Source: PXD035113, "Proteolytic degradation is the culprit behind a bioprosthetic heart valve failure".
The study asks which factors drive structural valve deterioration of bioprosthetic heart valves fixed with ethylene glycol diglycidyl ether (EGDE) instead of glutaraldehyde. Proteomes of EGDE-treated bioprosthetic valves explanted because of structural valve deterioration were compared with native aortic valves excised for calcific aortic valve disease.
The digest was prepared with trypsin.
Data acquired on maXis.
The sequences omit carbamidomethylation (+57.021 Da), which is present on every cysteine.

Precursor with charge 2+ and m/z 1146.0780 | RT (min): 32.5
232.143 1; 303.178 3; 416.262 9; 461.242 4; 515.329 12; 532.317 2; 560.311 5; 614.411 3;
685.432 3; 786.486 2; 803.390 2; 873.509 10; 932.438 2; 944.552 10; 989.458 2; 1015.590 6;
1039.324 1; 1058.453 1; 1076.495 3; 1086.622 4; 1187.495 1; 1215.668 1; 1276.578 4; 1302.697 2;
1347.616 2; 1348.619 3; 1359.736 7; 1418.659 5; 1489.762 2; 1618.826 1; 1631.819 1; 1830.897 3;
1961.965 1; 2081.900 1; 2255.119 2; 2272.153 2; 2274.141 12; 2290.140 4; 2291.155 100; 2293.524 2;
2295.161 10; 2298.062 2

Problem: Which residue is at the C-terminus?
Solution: The residue is arginine (R).

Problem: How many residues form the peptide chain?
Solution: A total of 23 residues.

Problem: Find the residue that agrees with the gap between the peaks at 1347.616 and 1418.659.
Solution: Observed 71.043, residue mass 71.037, matched to alanine (A).

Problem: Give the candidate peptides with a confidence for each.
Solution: AFLEVNEEGSEAAASTAVVIAGR
ID confidence: very high, 99%

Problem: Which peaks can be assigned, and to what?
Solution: 232.14 y(2), 303.18 y(3), 416.26 y(4), 515.33 y(5), 685.43 y(7), 786.49 y(8), 873.51 y(9), 944.55 y(10), 1015.59 y(11), 1086.62 y(12), 1215.67 y(13), 1302.70 y(14), 1359.74 y(15), 1830.90 y(19), 461.24 b(4), 560.31 b(5), 803.39 b(7), 932.44 b(8), 989.46 b(9), 1076.50 b(10), 1276.58 b(12), 1347.62 b(13), 1418.66 b(14), 532.32 a(5), 2291.16 p, 1348.62 b(13) M+1

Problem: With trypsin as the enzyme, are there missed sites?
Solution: None.

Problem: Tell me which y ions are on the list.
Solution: y2, y3, y4, y5, y7, y8, y9, y10, y11, y12, y13, y14, y15 and y19.